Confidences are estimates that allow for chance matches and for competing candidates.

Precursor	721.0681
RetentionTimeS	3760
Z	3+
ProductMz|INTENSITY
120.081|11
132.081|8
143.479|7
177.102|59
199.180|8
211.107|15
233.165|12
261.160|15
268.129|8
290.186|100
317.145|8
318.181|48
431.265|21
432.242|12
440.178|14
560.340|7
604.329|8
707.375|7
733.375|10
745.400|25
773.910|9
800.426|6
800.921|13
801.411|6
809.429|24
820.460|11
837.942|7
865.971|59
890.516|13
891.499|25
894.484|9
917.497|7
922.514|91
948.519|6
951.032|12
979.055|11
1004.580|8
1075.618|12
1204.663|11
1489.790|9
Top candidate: (cam)-FLILQGEVEAIALM(ox)KPTSK (80%)
Peaks accounted for: y4 (432.242); y5 (560.340); y6 (707.375); y7 (820.460); y8 (891.499); y9 (1004.580); y10 (1075.618); y11 (1204.663); y14 (1489.790); y14²⁺ (745.400); y15²⁺ (809.429); y16²⁺ (865.971); y17²⁺ (922.514); y18²⁺ (979.055); b2 (318.181); b3 (431.265); y15-H2O²⁺ (800.426); y15-NH3²⁺ (800.921); y17-CH4SO²⁺ (890.516); a1 (177.102); a2 (290.186); imm. F (120.081)

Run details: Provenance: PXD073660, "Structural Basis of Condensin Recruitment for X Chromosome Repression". The sample was taken from Caenorhabditis elegans. Sample conditions: treatment: BS3 cross-linking; dose: 0.5 mM BS3; extract: in-gel trypsin digest of cross-linked bands. Protein cleavage by trypsin. Run on Orbitrap Ascend.